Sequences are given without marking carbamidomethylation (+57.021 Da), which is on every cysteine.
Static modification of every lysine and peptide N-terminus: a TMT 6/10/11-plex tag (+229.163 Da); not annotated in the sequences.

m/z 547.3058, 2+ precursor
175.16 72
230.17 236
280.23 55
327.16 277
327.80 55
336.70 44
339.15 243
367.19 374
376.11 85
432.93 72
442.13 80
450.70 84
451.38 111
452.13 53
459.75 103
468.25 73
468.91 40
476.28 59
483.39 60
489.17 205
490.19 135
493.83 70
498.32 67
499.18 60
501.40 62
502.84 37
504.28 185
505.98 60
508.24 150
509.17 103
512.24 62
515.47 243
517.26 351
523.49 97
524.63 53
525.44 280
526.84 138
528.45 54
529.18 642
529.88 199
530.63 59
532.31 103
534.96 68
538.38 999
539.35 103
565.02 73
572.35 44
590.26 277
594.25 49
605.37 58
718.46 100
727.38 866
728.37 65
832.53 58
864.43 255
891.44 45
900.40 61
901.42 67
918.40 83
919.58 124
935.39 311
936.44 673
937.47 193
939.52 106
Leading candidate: HHTIGGSR
Confidence: near certain
Other possibilities: nothing close
Mods: only the fixed ones
Chemical formula: C43[13C]4H77N16[15N]O13
Matched intensity: 38%
Backbone bonds with an ion: 6 of 7
Measured neutral mass: 1092.597 Da
Termini: one end was not made by the enzyme
What each peak is:
538.38 → parent-18^2
727.38 → y(7)
367.19 → b(1)
590.26 → y(6)
339.15 → a(1)
489.17 → y(5)
504.28 → b(2)
919.58 → b(7)
718.46 → b(4)
376.11 → y(4)
175.16 → y(1)
901.42 → b(7)-18
728.37 → y(7) iso1
476.28 → a(2)
605.37 → b(3)
832.53 → b(6)
891.44 → a(7)
572.35 → y(6)-18

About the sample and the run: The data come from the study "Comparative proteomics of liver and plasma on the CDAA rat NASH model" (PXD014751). The biological source of the sample is Rattus norvegicus. Conditions of this sample: strain: Han Wistar (RjHan:WI); time: 12 weeks on diet; diet: CDAA and CSAA animals mixed in one TMT plex. Proteolysis: trypsin. Note that the data were acquired on Orbitrap Fusion Lumos with CID fragmentation. Fragment masses are of low resolution, good to about 0.5 m/z.